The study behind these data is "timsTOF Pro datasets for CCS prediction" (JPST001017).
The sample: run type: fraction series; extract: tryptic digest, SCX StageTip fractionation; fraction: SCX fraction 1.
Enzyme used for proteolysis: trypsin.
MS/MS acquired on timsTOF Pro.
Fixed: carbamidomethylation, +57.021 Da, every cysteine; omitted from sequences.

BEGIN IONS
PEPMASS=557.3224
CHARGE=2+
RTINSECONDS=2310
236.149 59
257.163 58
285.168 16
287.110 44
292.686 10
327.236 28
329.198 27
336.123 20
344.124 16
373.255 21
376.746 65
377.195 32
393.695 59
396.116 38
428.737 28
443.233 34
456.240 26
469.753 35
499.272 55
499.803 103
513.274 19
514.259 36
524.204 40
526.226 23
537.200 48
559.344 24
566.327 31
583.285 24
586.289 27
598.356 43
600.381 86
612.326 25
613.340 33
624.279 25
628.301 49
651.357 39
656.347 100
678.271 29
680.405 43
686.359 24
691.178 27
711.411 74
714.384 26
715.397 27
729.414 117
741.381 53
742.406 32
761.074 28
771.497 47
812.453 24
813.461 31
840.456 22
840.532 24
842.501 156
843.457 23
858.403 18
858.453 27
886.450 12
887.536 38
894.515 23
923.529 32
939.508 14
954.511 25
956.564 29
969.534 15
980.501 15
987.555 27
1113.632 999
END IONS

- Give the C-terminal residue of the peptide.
  Arginine, i.e. R.

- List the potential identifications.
  1. DRIEGGIVVR 99%

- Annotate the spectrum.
  1113.632 -> precursor; 842.501 -> y8; 729.414 -> y7; 499.803 -> y9 2+; 600.381 -> y6; 711.411 -> y7-H2O; 257.163 -> y2-NH3; 741.381 -> b7; 628.301 -> b6; 514.259 -> b4; 812.453 -> a8; 840.456 -> b8; 373.255 -> y3; 939.508 -> b9

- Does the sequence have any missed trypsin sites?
  Uncut after R2; total 1.

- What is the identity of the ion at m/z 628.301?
  The identity of the m/z 628.301 peak is b6: the first 6 residues (DRIEGG), charge 1+.

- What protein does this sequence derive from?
  Phenylalanine--tRNA ligase beta subunit (pheT, Q8XE32), residues 270 to 279.